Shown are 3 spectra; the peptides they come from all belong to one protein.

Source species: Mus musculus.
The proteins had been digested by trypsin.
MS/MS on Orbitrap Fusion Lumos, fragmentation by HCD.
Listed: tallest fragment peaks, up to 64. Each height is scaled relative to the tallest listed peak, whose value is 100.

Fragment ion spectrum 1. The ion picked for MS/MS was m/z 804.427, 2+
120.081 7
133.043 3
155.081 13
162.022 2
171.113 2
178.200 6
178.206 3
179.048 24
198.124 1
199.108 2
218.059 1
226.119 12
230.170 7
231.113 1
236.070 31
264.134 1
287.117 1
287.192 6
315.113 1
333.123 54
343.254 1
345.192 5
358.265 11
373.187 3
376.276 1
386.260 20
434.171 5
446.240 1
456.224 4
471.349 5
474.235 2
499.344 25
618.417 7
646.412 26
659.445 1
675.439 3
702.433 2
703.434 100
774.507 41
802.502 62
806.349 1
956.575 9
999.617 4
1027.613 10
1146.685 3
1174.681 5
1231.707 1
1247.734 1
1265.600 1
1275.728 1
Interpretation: (tmt)-GVLFGVPGAFTPGC(cam) (confident, 99%)
Peaks accounted for:
ion	m/z
y(1)+	179.048
y(2)+	236.070
y(3)+	333.123
y(4)+	434.171
y(8)+	806.349
b(1)+	287.192
b(2)+	386.260
b(3)+	499.344
b(4)+	646.412
b(5)+	703.434
b(6)+	802.502
b(8)+	956.575
b(9)+	1027.613
b(10)+	1174.681
b(11)+	1275.728
y(2)-H2O+	218.059
y(3)-H2O+	315.113
a(2)+	358.265
a(3)+	471.349
a(4)+	618.417
a(5)+	675.439
a(6)+	774.507
a(9)+	999.617
a(10)+	1146.685
a(11)+	1247.734
PG internal	155.081
TP-CO internal	171.113
TP internal	199.108
PGA internal	226.119
PGAF internal	373.187
PGAFT internal	474.235
imm F	120.081
imm C(cam)	133.043
whole tag	230.170

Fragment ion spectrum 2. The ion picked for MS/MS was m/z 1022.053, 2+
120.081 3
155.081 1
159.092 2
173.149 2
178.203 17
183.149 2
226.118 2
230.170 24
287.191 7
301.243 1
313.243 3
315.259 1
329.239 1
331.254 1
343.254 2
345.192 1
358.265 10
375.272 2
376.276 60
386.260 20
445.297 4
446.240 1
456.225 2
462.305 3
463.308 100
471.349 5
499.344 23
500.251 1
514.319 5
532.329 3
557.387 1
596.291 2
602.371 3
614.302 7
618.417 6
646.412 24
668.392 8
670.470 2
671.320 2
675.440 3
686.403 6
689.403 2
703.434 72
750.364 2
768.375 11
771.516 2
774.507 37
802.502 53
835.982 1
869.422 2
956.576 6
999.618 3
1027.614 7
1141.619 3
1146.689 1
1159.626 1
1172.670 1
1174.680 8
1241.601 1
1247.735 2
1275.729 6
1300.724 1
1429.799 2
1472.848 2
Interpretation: (tmt)-GVLFGVPGAFTPGC(triox)SK(tmt) (probable, 90%)
Peaks accounted for:
ion	m/z
y(1)+	376.276
y(2)+	463.308
y(3)+	614.302
y(4)+	671.320
y(5)+	768.375
y(6)+	869.422
y(10)+	1241.601
b(1)+	287.191
b(2)+	386.260
b(3)+	499.344
b(4)+	646.412
b(5)+	703.434
b(6)+	802.502
b(8)+	956.576
b(9)+	1027.614
b(10)+	1174.680
b(11)+	1275.729
b(13)+	1429.799
y(2)-H2O+	445.297
y(3)-H2O+	596.291
y(5)-H2O+	750.364
a(2)+	358.265
a(3)+	471.349
a(4)+	618.417
a(5)+	675.440
a(6)+	774.507
a(9)+	999.618
a(10)+	1146.689
a(11)+	1247.735
PG internal	155.081
PGA internal	226.118
imm F	120.081
whole tag	230.170

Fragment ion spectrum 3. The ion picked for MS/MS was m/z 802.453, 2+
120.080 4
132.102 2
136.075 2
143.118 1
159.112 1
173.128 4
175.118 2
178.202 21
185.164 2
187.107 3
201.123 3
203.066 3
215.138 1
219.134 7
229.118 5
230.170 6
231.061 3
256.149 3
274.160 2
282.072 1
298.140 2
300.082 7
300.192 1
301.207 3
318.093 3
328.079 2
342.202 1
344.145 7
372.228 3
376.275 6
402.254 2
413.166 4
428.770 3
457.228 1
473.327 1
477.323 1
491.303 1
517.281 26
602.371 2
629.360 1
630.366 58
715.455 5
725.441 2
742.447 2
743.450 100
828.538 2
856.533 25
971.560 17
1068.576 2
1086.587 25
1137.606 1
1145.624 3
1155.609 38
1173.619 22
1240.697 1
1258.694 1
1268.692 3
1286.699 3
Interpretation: (tmt)-ATDLLLDDSLVSL (confident, 99%)
Peaks accounted for:
ion	m/z
y(1)+	132.102
y(2)+	219.134
b(1)+	301.207
b(2)+	402.254
b(3)+	517.281
b(4)+	630.366
b(5)+	743.450
b(6)+	856.533
b(7)+	971.560
b(8)+	1086.587
b(9)+	1173.619
b(10)+	1286.699
y(2)-H2O+	201.123
y(3)-H2O+	300.192
b(5)-H2O+	725.441
b(8)-H2O+	1068.576
b(9)-H2O+	1155.609
b(10)-H2O+	1268.692
a(4)+	602.371
a(5)+	715.455
a(6)+	828.538
a(9)+	1145.624
VS-CO internal	159.112
VS internal	187.107
DS internal	203.066
DL internal	229.118
DD internal	231.061
DDS-H2O internal	300.082
DDS internal	318.093
DLL internal	342.202
LDD internal	344.145
LLDD internal	457.228
whole tag	230.170

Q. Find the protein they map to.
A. Peroxiredoxin-5, mitochondrial (Prdx5, P99029).

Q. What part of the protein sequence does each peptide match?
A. GVLFGVPGAFTPGC (83-96), GVLFGVPGAFTPGCSK (83-98), ATDLLLDDSLVSL (156-168).

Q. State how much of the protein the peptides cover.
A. The peptides cover 29 of the 210 residues, i.e. 14%.